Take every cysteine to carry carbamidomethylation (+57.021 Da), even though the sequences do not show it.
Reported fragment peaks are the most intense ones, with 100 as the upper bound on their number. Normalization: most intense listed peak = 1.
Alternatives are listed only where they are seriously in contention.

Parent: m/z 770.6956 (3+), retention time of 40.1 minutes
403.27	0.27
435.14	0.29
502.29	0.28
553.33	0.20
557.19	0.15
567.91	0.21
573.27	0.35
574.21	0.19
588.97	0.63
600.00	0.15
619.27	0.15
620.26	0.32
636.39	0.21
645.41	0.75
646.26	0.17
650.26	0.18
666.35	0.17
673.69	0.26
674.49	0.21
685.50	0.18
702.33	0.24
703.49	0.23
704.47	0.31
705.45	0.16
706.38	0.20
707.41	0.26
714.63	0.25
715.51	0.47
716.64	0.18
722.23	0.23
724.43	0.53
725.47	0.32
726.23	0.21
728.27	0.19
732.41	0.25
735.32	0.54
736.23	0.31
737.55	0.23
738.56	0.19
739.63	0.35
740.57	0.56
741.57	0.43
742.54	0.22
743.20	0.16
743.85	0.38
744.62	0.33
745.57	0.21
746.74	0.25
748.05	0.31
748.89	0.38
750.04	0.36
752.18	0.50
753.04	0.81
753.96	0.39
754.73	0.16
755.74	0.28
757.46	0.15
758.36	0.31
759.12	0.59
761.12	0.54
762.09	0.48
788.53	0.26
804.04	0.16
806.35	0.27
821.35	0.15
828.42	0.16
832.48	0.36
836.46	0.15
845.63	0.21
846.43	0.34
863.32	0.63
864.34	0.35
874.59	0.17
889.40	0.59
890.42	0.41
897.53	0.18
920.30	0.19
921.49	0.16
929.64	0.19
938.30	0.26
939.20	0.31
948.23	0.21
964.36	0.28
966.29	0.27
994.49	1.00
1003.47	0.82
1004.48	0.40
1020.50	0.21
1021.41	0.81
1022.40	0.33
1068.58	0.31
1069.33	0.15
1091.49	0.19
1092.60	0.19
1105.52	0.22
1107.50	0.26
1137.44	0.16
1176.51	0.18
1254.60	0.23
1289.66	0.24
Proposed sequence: RLFQEGSTADALGTGADGQMER
Certainty: 99%
Close rivals: none
Precursor error: -2.4 ppm
Matched intensity: 29%
Cleavages seen: 11 of 21
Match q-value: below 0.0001
Protein: Interleukin-6 receptor subunit beta (Il6st, Q00560)
Protein's organism: Mus musculus
Peak annotations: {"1021.41": "y10", "753.04": "b15^2", "645.41": "b12^2", "588.97": "b11^2", "863.32": "y8", "735.32": "y6", "724.43": "b14^2", "864.34": "y8 M+1", "1022.40": "y10 M+1", "620.26": "y5", "736.23": "y6 M+1", "1068.58": "b21^2", "435.14": "y3", "964.36": "y9", "806.35": "y7", "788.53": "b16^2", "746.74": "y15^2", "1289.66": "b12", "1105.52": "b10", "567.91": "y11^2", "553.33": "b10^2", "1176.51": "b11", "874.59": "b18^2 or y18-H2O^2"}

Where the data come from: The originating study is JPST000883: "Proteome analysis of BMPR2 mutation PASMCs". The sample is from Mus musculus. Experimental condition: material: pulmonary artery smooth muscle cells; genotype: BMPR2 mutant, PERK conditional knockout; treatment: hypoxia. The proteins had been digested by trypsin. Recorded on Orbitrap Fusion ETD. Low-resolution MS/MS; allow 0.5 m/z on fragment masses.